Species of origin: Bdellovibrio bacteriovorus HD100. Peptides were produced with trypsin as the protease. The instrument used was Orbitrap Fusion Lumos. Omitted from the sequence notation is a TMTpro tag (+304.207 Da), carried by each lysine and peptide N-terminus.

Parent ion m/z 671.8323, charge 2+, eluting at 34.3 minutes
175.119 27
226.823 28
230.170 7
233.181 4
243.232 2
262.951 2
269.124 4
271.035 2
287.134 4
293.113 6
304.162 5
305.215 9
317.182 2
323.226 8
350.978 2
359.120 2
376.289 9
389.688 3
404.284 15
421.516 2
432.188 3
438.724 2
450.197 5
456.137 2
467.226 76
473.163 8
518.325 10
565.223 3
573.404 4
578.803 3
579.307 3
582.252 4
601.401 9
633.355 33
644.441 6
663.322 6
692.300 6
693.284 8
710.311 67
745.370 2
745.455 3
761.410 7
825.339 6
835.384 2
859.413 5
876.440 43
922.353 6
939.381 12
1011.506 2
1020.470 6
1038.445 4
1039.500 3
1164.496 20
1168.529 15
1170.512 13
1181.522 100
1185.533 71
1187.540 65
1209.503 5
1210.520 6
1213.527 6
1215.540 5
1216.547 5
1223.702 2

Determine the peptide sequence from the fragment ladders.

The 2+ precursor ion, m/z 671.8323, has neutral mass 1341.650 Da.

y series | from C-terminus | start H2O + H+ (19.018):
y1 175.119: +156.101 = R
y2 304.162: +129.043 = E
y3 467.226: +163.064 = Y
y4 582.252: +115.026 = D
y5 710.311: +128.059 = Q
y6 825.339: +115.028 = D
y7 939.381: +114.042 = N
From the last y ion to the whole peptide (MH+): 403.28 = V with the terminal +304.21

Beginning at a proton (1.007), read the b ions from the N-terminus:
b1 404.284: +403.277 = V with the terminal +304.21
b2 518.325: +114.041 = N
b3 633.355: +115.030 = D
b4 761.410: +128.055 = Q
b5 876.440: +115.030 = D
b6 1039.500: +163.060 = Y
The whole peptide (MH+ - H2O) lies 285.15 above the last b ion, matching a mass that would fit E + R, or V + W

The match is the peptide VNDQDYER. Its calculated mass is 1341.649 Da.

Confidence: 99%
What each peak is: 467.226 is y3, 710.311 is y5, 876.440 is b5, 633.355 is b3, 175.119 is y1, 404.284 is b1, 939.381 is y7, 518.325 is b2, 376.289 is a1, 305.215 is cleaved tag, 473.163 is int(NDQD), 693.284 is y5-NH3, 761.410 is b4, 663.322 is parent-NH3++, 692.300 is y5-H2O, 825.339 is y6, 293.113 is int(YE), 922.353 is y7-NH3, 859.413 is b5-NH3, 450.197 is y3-NH3, 304.162 is y2, 582.252 is y4, 287.134 is y2-NH3, 1039.500 is b6, 565.223 is y4-NH3, 1011.506 is a6, 359.120 is int(DQD)